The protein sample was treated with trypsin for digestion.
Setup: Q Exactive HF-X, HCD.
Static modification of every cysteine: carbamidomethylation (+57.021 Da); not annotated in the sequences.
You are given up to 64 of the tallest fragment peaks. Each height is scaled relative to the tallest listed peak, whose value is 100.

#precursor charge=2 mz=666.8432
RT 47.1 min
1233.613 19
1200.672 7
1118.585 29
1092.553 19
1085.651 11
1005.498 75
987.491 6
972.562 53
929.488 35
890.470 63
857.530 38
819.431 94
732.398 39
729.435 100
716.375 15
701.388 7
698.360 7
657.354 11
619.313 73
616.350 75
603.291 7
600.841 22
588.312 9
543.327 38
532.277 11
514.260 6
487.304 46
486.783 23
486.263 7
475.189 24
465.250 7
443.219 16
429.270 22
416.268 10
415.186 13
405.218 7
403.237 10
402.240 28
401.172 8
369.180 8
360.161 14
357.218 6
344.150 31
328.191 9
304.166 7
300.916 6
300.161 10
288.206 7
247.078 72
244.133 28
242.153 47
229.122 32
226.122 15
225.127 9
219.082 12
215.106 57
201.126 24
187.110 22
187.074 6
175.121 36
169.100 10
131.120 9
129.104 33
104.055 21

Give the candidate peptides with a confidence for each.
#1 VDLDASISEVER [confident]

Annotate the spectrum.
y1 = 175.121, y2 = 304.166, y3 = 403.237, y4 = 532.277, y5 = 619.313, y6 = 732.398, y7 = 819.431, y8 = 890.470, y9 = 1005.498, y10 = 1118.585, y11 = 1233.613, b2 = 215.106, b3 = 328.191, b4 = 443.219, b5 = 514.260, y9-H2O = 987.491, a2 = 187.110, a5 = 486.263, LDA internal = 300.161, DLD internal = 344.150, DLDA internal = 415.186
Probably co-isolated: MDIDKLEAQIR/2 at m/z 666.36, with b2 = 247.078, y2 = 288.206, b3 = 360.161, y3 = 416.268, b4 = 475.189, y4 = 487.304, b5 = 603.291, y5 = 616.350, b6 = 716.375, y6 = 729.435, y7 = 857.530, y8 = 972.562, y9 = 1085.651, y10 = 1200.672